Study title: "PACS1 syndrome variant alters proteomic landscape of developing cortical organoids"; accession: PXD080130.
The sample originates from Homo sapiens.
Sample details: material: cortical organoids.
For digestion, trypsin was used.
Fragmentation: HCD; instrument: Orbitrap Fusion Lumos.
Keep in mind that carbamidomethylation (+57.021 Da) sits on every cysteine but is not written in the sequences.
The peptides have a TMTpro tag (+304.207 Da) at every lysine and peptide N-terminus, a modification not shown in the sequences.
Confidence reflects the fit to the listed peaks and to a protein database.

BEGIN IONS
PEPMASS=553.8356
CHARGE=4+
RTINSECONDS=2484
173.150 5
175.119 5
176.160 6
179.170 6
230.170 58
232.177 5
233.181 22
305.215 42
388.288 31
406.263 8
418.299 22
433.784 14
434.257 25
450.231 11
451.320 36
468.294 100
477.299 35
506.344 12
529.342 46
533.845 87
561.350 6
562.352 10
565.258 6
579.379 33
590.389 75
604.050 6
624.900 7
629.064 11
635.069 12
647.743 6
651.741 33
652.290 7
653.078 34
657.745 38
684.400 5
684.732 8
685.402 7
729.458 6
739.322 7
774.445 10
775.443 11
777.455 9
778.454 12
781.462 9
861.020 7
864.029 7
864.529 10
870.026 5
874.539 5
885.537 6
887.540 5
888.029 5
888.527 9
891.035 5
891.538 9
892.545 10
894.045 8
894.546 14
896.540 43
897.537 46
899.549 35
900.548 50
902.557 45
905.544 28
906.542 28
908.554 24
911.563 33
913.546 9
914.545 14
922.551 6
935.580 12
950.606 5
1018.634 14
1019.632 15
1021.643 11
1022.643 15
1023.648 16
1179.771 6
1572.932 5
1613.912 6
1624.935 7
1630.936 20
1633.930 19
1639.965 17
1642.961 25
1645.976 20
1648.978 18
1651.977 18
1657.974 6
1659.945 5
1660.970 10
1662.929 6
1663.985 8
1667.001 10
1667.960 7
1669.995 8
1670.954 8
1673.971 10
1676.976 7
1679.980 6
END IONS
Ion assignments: 468.294 = b3-98(2+), 590.389 = y5(2+), 529.342 = prec-98(4+), 305.215 = whole tag, 451.320 = y1, 579.379 = y2, 434.257 = b1, 433.784 = b2(2+), 506.344 = y3(2+), 935.580 = b3-98, 562.352 = y2-17, 406.263 = a1, 624.900 = y6-98(2+), 1179.771 = y5, 729.458 = int. PAKQ
Best candidate: EKS[+79.9663]PAKQK, 0.99
PTMs: phosphorylation on S3
Elemental formula: C71[13C]28H171N16[15N]8O28P
Monoisotopic mass: 2211.3134 Da
Precursor error: -0.1 ppm
Matched intensity: 25%
Backbone bonds with an ion: 6 of 7
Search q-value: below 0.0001
Residues the ladder does not order: P4-A5